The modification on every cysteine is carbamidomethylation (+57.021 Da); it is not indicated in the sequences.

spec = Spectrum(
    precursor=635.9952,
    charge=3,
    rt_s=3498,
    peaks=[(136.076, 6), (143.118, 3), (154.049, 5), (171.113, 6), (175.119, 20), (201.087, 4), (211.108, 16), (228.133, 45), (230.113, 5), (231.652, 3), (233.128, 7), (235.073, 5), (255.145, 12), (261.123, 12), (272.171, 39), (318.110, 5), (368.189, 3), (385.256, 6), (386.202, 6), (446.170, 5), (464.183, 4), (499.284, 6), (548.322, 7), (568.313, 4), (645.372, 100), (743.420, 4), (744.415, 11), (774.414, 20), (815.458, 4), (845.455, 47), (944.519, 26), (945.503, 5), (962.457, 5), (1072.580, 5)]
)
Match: VQSAISM[Oxidation]TQVAEPYIPR
ID confidence: 99%
PTMs: oxidation on M7; Molecular formula: C83H136N22O27S; Theoretical neutral mass: 1904.9666 Da
Marked peaks:
- y(1), 175.119
- y(2), 272.171
- y(3), 385.256
- y(4), 548.322
- y(5), 645.372
- y(6), 774.414
- y(7), 845.455
- y(8), 944.519
- y(9), 1072.580
- b(2), 228.133
- b(4), 386.202
- b(5), 499.284
- b(9), 962.457
- y(2)-NH3, 255.145
- b(2)-NH3, 211.108
- b(4)-H2O, 368.189
- b(6)-H2O, 568.313
- internal-VA-CO, 143.118
- internal-VA, 171.113
- internal-AE, 201.087
- internal-TQ, 230.113
- internal-PY-CO, 233.128
- internal-SM[Oxidation], 235.073
- internal-PY, 261.123
- internal-SM[Oxidation]TQ, 464.183
- Y immonium, 136.076

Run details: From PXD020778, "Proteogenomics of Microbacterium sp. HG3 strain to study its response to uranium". The material is from Microbacterium sp. The sample: strain: HG3. Digestion protease: trypsin. Acquisition instrument: Q Exactive HF.